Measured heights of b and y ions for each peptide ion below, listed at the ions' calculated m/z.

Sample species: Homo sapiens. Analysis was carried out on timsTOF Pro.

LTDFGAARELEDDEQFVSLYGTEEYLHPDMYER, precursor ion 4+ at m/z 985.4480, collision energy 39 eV
676.801	510	y10++
717.331	999	b13++
741.322	591	y11++
781.852	277	b14++
810.345	510	y6
820.357	948	y13++
845.881	729	b15++
901.888	940	y14++
919.416	715	b16++
947.404	299	y7
958.430	722	y15++
968.950	445	b17++
1001.946	175	y16++
1051.480	416	y17++
1074.558	416	b10
1253.565	510	y20++
1496.690	66	b26++

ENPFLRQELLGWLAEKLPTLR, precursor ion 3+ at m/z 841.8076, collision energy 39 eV
486.303	722	y4
599.388	406	y5
620.838	920	b10++
742.388	594	b12++
856.525	752	y7
927.562	653	y8
1018.604	999	y17++
1127.584	534	b9
1297.690	613	b11

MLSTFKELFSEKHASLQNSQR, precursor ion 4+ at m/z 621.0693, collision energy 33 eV
245.132	999	b2
303.178	726	y2
390.210	726	y3
504.252	555	y4
549.289	563	b9++
584.813	658	y10++
708.375	222	b6
745.395	623	y6
832.427	768	y7
903.464	248	y8
951.495	879	y16++

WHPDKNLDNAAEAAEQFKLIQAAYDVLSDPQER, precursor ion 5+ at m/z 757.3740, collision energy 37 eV
322.654	525	y5++
324.146	396	b2
529.273	506	y4
631.799	999	b11++
644.300	843	y5
664.320	234	b5
696.321	389	b12++
731.332	480	y6
731.839	597	b13++
767.358	726	b14++
844.416	337	y7
859.441	532	y15++
1058.511	415	y9
1090.032	603	b19++
1191.554	409	b10

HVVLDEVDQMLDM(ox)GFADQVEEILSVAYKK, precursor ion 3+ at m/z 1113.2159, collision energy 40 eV
336.203	915	b3
693.357	957	b6
695.409	718	y6
921.577	760	y8
972.493	957	y17++
1030.006	619	y18++
1035.510	732	b9
1050.619	844	y9
1551.256	999	y27++

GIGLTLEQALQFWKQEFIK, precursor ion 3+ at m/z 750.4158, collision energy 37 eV
407.265	412	y3
442.266	432	b5
536.308	322	y4
563.308	716	y8++
664.366	354	y5
683.880	999	y10++
684.393	64	b7
719.398	496	y11++
783.427	374	y12++
792.461	380	y6
793.440	232	b14++
847.949	780	y13++
904.491	709	y14++
955.015	599	y15++
978.541	174	y7
1040.067	780	y17++
1125.609	297	y8
1253.668	509	y9
1366.752	367	y10